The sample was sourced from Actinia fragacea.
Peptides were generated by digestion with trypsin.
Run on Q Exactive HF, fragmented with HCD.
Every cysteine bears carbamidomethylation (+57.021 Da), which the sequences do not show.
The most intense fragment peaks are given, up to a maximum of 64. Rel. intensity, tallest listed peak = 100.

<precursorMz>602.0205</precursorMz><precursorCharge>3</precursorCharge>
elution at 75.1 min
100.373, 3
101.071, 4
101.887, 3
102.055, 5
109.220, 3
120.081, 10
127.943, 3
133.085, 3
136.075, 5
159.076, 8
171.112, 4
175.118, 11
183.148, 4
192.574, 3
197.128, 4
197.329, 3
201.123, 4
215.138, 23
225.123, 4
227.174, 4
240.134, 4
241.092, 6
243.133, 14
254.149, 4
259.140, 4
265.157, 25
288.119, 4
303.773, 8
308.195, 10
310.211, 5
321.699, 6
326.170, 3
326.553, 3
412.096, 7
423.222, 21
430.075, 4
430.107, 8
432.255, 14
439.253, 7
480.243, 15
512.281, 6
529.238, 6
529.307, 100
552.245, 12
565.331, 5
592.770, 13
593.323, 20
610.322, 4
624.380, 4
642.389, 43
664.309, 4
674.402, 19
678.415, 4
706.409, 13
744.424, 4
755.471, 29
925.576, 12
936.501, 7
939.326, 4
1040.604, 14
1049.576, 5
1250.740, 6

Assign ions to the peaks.
175.118 y1+ +R, 432.255 y4+ +GVT, 529.307 y5+ +P, 265.157 y5++, 642.389 y6+ +L, 321.699 y6++, 755.471 y7+ +I, 925.576 y9+ +GL, 1040.604 y10+ +N(+0.98), 1250.740 y12+ +PL, 674.402 y13++ +P, 243.133 b2+ +EL, 936.501 b9+, 1049.576 b10+ +L, 259.140 y2-NH3+, 512.281 y5-NH3+, 624.380 y6-H2O+, 225.123 b2-H2O+, 439.253 b4-H2O+, 102.055 a1+, 215.138 a2+, 171.112 internal GL, 201.123 internal VT, 227.174 internal LI, 254.149 internal PGV, 308.195 internal PPL, 326.170 internal PLN(+0.98), 423.222 internal PPLN(+0.98), 480.243 internal PPLN(+0.98)G, 593.323 internal PPLN(+0.98)GL

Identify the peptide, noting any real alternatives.
ELITPPLN(+0.98)GLILPGVTR, probability 99%

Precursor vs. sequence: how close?
Theory gives m/z 602.0241; the error is then -6.0 ppm.

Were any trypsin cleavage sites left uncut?
No, none.